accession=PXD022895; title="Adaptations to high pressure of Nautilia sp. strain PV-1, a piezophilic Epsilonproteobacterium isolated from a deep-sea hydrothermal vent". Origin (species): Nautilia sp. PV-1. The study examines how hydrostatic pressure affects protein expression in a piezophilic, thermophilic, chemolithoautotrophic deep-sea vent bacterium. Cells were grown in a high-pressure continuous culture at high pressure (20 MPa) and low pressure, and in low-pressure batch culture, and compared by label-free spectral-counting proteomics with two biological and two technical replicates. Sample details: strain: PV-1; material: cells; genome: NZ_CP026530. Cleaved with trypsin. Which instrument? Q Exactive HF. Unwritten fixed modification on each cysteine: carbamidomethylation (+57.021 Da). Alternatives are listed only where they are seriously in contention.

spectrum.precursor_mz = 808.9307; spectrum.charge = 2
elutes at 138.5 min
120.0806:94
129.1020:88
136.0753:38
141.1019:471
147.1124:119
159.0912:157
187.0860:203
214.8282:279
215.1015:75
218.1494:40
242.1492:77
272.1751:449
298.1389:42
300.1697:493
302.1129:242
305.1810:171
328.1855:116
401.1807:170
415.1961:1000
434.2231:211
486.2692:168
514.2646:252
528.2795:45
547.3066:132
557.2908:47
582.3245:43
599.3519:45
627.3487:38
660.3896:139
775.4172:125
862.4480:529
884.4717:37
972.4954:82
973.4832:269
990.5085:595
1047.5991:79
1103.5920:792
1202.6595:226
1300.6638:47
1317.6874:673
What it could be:
1. LWDVLQSN[Deamidated]LIESAK (prob. 99%)
Molecular formula: C73H117N17O24; Monoisotopic mass: 1615.8457 Da; Intensity explained: 85%; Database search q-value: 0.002; Precursor neutral mass: 1615.847 Da; Order not shown by the fragments: L1-W2
Peak labels: {"415.1961": "b3", "1103.5920": "y10", "1317.6874": "y12", "990.5085": "y9", "862.4480": "y8", "300.1697": "b2", "272.1751": "a2", "973.4832": "y9-NH3", "514.2646": "b4", "302.1129": "internal WD", "1202.6595": "y11", "434.2231": "y4", "305.1810": "y3", "401.1807": "internal WDV", "486.2692": "a4", "159.0912": "immonium W", "660.3896": "y6", "547.3066": "y5", "775.4172": "y7", "147.1124": "y1", "328.1855": "internal DVL", "129.1020": "y1-H2O", "972.4954": "y9-H2O", "242.1492": "internal LQ", "215.1015": "internal DV", "1300.6638": "y12-NH3", "599.3519": "a5", "218.1494": "y2", "627.3487": "b5"}